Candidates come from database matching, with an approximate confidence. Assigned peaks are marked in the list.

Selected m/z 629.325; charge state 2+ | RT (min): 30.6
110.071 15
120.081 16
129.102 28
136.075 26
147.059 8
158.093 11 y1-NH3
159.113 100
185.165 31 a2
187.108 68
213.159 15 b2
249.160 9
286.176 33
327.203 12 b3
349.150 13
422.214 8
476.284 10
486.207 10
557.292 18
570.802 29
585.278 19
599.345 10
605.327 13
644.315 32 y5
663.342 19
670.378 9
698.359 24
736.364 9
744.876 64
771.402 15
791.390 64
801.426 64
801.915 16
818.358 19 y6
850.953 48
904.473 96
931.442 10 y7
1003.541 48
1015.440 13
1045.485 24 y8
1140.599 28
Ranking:
1. IVNLC(pam)PWEGR (0.40)
2. anything else (0.60)

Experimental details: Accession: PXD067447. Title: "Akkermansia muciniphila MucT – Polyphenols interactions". The sample is from Akkermansia muciniphila ATCC BAA-835. Digestion of the proteins employed trypsin. Fragmentation by HCD; spectra measured on Orbitrap Exploris 480.